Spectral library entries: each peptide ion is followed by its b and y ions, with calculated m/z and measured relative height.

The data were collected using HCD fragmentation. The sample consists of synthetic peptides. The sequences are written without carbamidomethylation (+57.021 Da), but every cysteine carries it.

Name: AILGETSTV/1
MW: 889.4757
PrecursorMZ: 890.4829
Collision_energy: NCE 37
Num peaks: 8
118.086 34 y1
185.128 999 b2
219.134 303 y2
298.213 178 b3
306.166 39 y3
355.234 159 b4
484.277 42 b5
585.324 22 b6

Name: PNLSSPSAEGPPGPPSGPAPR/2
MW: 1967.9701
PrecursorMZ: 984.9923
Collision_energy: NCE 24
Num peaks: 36
175.119 62 y1
212.103 399 b2
272.172 237 y2
325.187 487 b3
412.219 297 b4
440.262 97 y4
497.283 131 y5
499.251 438 b5
515.277 78 y11(2+)
596.304 53 b6
681.368 134 y7
683.336 55 b7
735.870 388 y16(2+)
754.373 124 b8
778.421 283 y8
779.386 262 y17(2+)
822.902 66 y18(2+)
835.442 125 y9
879.444 118 y19(2+)
883.416 478 b9
932.495 246 y10
940.437 255 b10
1029.548 697 y11
1037.490 96 b11
1086.569 868 y12
1191.564 101 b13
1215.612 315 y13
1286.649 85 y14
1288.617 40 b14
1373.681 70 y15
1470.734 999 y16
1472.702 259 b16
1557.766 253 y17
1644.798 174 y18
1697.813 68 b19
1757.882 63 y19

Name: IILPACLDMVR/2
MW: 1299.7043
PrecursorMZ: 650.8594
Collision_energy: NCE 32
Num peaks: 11
175.119 132 y1
227.175 494 b2
405.228 103 y3
481.233 446 y8(2+)
520.255 104 y4
537.775 118 y9(2+)
633.339 46 y5
793.370 134 y6
864.407 172 y7
961.459 999 y8
1074.543 194 y9

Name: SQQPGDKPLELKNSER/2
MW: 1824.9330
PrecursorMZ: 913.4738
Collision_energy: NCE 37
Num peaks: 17
175.119 150 y1
216.098 540 b2
344.156 84 b3
391.194 58 y3
505.237 115 y4
543.301 69 y9(2+)
607.349 75 y10(2+)
633.331 142 y5
693.373 28 y12(2+)
741.899 225 y13(2+)
746.416 219 y6
875.458 104 y7
988.542 84 y8
1085.595 999 y9
1213.690 345 y10
1385.738 83 y12
1482.791 480 y13

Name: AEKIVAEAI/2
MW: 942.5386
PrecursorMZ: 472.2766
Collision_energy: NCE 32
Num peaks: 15
132.102 999 y1
201.087 266 b2
203.139 559 y2
271.171 10 b5(2+)
306.689 11 b6(2+)
329.182 105 b3
332.182 10 y3
403.219 15 y4
442.266 266 b4
541.334 342 b5
612.372 366 b6
741.414 322 b7
743.466 70 y7
812.451 151 b8
872.509 8 y8

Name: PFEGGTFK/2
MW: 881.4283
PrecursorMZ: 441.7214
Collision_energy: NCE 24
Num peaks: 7
147.113 270 y1
245.128 362 b2
294.181 41 y2
374.171 109 b3
509.272 275 y5
638.314 897 y6
785.383 999 y7

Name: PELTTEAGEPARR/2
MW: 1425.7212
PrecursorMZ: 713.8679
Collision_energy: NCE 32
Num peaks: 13
175.119 774 y1
227.103 825 b2
340.187 363 b3
441.234 201 b4
499.310 734 y4
600.820 999 y11(2+)
665.341 175 y12(2+)
671.325 131 b6
756.411 479 y7
928.426 227 b9
986.501 160 y9
1087.549 281 y10
1252.617 260 b12

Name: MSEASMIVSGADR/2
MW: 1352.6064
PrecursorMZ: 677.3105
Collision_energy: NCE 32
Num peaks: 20
175.119 332 y1
219.080 295 b2
290.146 37 y2
348.122 233 b3
359.198 5 y7(2+)
361.183 30 y3
418.204 259 y4
419.159 131 b4
468.234 8 y9(2+)
505.237 682 y5
506.192 44 b5
604.305 999 y6
637.232 41 b6
717.389 781 y7
750.316 18 b7
848.429 524 y8
935.461 815 y9
1006.499 437 y10
1135.541 181 y11
1222.573 171 y12

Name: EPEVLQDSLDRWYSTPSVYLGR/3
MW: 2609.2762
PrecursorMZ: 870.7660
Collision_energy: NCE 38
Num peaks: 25
175.119 531 y1
227.103 405 b2
232.140 169 y2
345.224 178 y3
356.145 89 b3
396.224 86 y7(2+)
455.214 87 b4
508.288 258 y4
607.356 167 y5
694.388 237 y6
742.886 720 y12(2+)
791.441 999 y7
800.399 112 y13(2+)
856.941 64 y14(2+)
892.489 235 y8
900.457 977 y15(2+)
957.971 372 y16(2+)
958.955 190 b16(2+)
979.521 522 y9
1022.000 353 y17(2+)
1078.542 669 y18(2+)
1128.076 137 y19(2+)
1142.584 330 y10
1192.598 78 y20(2+)
1328.663 287 y11

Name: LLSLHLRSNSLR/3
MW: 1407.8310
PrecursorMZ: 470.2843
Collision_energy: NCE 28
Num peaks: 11
175.119 31 y1
227.175 61 b2
288.203 18 y2
314.207 11 b3
366.709 4 y6(2+)
375.235 9 y3
423.251 24 y7(2+)
491.781 107 y8(2+)
548.323 58 y9(2+)
591.839 999 y10(2+)
648.381 269 y11(2+)

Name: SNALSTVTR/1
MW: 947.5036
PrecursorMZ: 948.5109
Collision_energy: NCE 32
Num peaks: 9
175.119 785 y1
202.082 309 b2
273.119 999 b3
276.167 182 y2
375.235 153 y3
386.203 415 b4
473.235 131 b5
747.436 136 y7
774.399 113 b8

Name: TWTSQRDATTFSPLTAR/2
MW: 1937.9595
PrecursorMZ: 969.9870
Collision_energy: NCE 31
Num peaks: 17
175.119 999 y1
246.156 153 y2
288.134 601 b2
389.182 139 b3
557.341 506 y5
644.373 271 y6
732.384 119 y13(2+)
760.374 137 b6
791.441 201 y7
875.401 832 b7
892.489 196 y8
993.536 215 y9
1047.485 125 b9
1064.573 879 y10
1179.600 589 y11
1295.601 365 b11
1382.634 468 b12